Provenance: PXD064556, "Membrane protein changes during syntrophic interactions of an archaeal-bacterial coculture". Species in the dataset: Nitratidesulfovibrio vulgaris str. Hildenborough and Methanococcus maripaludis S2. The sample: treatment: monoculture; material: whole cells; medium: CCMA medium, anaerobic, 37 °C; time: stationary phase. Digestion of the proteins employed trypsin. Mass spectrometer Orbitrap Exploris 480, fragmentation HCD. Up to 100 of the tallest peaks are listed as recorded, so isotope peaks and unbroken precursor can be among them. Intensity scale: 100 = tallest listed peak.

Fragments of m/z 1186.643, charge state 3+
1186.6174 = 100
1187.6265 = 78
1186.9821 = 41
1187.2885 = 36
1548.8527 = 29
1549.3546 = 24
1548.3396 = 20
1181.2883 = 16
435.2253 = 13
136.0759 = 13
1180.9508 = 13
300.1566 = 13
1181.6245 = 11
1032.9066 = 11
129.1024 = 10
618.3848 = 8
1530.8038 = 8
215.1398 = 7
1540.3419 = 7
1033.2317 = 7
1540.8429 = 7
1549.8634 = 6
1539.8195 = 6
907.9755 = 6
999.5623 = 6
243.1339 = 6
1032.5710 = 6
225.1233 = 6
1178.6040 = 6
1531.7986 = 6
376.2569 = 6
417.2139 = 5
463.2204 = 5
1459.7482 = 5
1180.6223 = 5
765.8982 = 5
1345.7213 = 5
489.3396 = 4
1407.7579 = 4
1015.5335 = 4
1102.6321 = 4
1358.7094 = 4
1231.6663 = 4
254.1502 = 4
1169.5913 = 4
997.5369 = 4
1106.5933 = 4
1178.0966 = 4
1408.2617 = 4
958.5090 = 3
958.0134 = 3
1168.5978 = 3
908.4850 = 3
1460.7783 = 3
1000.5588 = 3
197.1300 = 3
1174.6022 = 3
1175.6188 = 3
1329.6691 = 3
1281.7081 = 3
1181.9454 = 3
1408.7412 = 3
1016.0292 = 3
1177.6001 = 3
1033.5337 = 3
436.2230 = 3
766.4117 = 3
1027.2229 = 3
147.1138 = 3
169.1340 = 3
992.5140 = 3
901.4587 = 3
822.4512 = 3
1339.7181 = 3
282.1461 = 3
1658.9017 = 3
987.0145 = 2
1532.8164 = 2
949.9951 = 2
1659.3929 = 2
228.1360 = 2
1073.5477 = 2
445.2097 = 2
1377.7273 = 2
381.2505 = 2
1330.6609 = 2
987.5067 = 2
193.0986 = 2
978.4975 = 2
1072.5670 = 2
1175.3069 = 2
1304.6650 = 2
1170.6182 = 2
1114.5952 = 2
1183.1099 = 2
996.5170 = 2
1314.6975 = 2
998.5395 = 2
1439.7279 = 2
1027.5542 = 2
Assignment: ELGYPAIVRPAFTLGGTGGGIANNEEELIEITKK
Est. probability: 0.99
Formula: C159H257N41O51 | Calculated monoisotopic mass: 3556.8777 Da | Cleavages seen: 19 of 33 | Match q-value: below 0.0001 | Source protein: Carbamoyl phosphate synthase large chain (carB, Q6LYH8) | Observed mass: 3556.907 Da
Assigned peaks: 129.10 y1-H2O | 136.08 imm(Y) | 147.11 y1 | 215.14 a2 | 225.12 b2-H2O | 228.14 LGG internal | 243.13 b2 | 282.15 b3-H2O | 300.16 b3 | 376.26 y3 | 381.25 PAIV internal | 417.21 PAFT internal | 435.23 a4 | 445.21 b4-H2O | 463.22 b4 | 489.34 y4 | 618.38 y5 | 765.90 y13++ | 822.45 y14++ | 907.98 y17++ | 908.49 y17++ isotope | 950.00 y18-NH3++ | 958.01 b20++ | 958.51 b20++ isotope | 978.50 y19-NH3++ | 987.01 y19++ | 999.56 b9 | 1000.56 b9 isotope | 1015.53 y20++ | 1016.03 y20++ isotope | 1102.63 y9 | 1180.62 precursor-H2O+++ | 1180.95 precursor-NH3+++ | 1181.29 precursor-NH3+++ isotope | 1181.62 precursor-NH3+++ 2nd isotope | 1231.67 y10 | 1314.70 b12 | 1345.72 y11 | 1407.76 y27++ | 1408.26 y27++ isotope | 1459.75 y12 | 1530.80 y13 | 1531.80 y13 isotope | 1539.82 y30-NH3++ | 1548.34 y30++ | 1548.85 y30++ isotope | 1549.35 y30++ 2nd isotope | 1549.86 y30++ 3rd isotope